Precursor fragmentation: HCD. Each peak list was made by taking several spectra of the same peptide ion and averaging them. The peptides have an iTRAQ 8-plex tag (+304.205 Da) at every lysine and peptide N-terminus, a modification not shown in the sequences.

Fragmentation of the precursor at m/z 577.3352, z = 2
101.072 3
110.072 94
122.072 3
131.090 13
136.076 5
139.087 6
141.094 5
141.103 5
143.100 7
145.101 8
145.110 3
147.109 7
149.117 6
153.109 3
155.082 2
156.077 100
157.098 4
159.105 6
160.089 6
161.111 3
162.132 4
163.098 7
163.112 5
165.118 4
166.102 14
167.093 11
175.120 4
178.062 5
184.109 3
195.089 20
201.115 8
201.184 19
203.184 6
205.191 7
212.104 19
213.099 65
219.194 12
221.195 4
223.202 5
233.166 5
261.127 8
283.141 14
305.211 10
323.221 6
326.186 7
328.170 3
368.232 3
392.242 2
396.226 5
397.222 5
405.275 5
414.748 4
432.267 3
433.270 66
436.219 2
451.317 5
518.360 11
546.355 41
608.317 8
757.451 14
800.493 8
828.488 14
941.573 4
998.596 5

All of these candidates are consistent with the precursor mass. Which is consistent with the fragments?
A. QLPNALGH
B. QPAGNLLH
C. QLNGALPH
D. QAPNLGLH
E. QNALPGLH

A (QLPNALGH).

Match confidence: 0.99
Peaks accounted for: y1 at 156.077; y2 at 213.099; y3 at 326.186; y4 at 397.222; y6 at 608.317; b1 at 433.270; b2 at 546.355; b4 at 757.451; b5 at 828.488; b6 at 941.573; b7 at 998.596; y2-H2O at 195.089; a1 at 405.275; a2 at 518.360; a5 at 800.493; internal PN-CO at 184.109; internal PN at 212.104; internal PNA at 283.141; internal LPNA at 396.226; immonium Q at 101.072; immonium H at 110.072; intact tag at 305.211